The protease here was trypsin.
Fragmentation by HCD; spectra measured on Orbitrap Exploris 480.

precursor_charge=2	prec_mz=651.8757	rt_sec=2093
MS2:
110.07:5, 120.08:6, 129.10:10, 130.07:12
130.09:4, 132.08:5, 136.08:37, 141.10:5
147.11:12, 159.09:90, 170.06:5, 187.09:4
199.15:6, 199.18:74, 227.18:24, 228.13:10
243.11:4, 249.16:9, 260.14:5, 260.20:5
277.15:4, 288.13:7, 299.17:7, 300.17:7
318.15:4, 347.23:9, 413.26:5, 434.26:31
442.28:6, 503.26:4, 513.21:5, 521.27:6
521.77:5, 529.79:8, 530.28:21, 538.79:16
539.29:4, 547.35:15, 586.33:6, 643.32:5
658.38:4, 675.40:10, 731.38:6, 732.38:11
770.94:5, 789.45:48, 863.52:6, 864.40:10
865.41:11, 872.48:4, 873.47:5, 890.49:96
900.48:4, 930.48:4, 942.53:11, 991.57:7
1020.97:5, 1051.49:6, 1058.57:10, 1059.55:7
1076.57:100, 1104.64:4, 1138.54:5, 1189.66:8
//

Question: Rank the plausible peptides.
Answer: {"LLWTNQISSLK": "99%"}

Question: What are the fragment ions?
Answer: 1076.57 is y9; 890.49 is y8; 159.09 is immonium W; 199.18 is a2; 789.45 is y7; 434.26 is y4; 227.18 is b2; 530.28 is y9-NH3++; 538.79 is y9++; 547.35 is y5; 147.11 is y1; 129.10 is y1-H2O; 1058.57 is y9-H2O; 675.40 is y6; 347.23 is y3; 529.79 is y9-H2O++; 1189.66 is y10; 300.17 is internal LW; 288.13 is internal WT; 1059.55 is y9-NH3; 586.33 is y10-H2O++; 260.20 is y2; 873.47 is y8-NH3; 413.26 is b3; 260.14 is internal WT-CO; 243.11 is internal NQ; 130.09 is y1-NH3; 658.38 is y6-NH3; 872.48 is y8-H2O

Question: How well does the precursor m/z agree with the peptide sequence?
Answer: The theoretical m/z is 651.8744, which gives an error of +1.9 ppm.

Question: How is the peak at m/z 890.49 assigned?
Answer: The ion observed at m/z 890.49 is y8. It represents the last 8 residues (TNQISSLK), charge 1+.

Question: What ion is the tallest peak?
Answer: Peak m/z 1076.57 -> y9: the last 9 residues (WTNQISSLK), charge 1+.